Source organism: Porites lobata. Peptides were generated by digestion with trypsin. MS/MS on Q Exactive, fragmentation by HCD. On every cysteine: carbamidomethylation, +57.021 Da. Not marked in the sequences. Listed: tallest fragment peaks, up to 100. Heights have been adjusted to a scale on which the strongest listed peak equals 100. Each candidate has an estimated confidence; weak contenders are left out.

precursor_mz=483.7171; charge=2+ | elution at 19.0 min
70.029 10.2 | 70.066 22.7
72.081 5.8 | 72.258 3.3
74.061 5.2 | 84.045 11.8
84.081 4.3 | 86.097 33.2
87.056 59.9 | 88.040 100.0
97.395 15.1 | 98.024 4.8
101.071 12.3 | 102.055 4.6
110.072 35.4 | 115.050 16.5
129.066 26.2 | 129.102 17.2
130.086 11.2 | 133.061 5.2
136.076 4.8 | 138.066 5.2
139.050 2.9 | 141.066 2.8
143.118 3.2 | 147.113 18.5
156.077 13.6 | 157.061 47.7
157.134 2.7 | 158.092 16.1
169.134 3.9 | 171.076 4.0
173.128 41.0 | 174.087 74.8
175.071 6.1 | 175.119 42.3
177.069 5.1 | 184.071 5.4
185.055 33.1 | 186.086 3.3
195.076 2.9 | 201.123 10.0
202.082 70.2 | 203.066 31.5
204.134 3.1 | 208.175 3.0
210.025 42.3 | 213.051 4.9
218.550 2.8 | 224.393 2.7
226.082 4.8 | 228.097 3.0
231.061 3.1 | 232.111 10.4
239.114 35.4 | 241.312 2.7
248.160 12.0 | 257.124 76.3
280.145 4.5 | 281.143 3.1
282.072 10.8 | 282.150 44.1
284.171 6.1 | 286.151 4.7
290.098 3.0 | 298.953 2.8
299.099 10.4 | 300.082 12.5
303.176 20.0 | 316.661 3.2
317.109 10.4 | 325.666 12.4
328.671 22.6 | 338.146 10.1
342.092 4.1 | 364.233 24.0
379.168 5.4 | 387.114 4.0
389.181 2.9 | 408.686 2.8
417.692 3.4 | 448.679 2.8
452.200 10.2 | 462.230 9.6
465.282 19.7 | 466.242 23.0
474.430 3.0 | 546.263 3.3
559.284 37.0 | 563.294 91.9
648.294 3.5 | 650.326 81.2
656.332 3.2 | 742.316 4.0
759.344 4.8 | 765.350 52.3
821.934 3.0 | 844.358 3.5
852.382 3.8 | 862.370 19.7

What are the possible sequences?
1. NSDSPYQR: 99%

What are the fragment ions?
| m/z | ion |
|---|---|
| 70.07 | imm P |
| 84.05 | imm Q-NH3 |
| 87.06 | a_1 |
| 88.04 | imm D |
| 101.07 | imm Q |
| 136.08 | imm Y |
| 158.09 | y_1-NH3 |
| 174.09 | a_2 |
| 175.07 | internal SD-CO |
| 175.12 | y_1 |
| 184.07 | b_2-H2O |
| 185.06 | b_2-NH3 |
| 202.08 | b_2 |
| 203.07 | internal SD |
| 282.15 | y_4^2+ |
| 286.15 | y_2-NH3 |
| 290.10 | internal SDS |
| 299.10 | b_3-H2O |
| 300.08 | b_3-NH3 |
| 303.18 | y_2 |
| 316.66 | y_5-H2O^2+ |
| 317.11 | b_3 |
| 325.67 | y_5^2+ |
| 387.11 | b_4-NH3 |
| 389.18 | internal PYQ |
| 417.69 | y_7-H2O^2+ |
| 466.24 | y_3 |
| 546.26 | y_4-NH3 |
| 563.29 | y_4 |
| 650.33 | y_5 |
| 765.35 | y_6 |
| 852.38 | y_7 |

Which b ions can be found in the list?
b2 and b3.

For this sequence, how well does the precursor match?
Error in ppm: -0.6 (calculated m/z 483.7174).

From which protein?
ZP domain-containing protein (PLOB_00014560, A0ABN8R3V8), residues 236 to 243.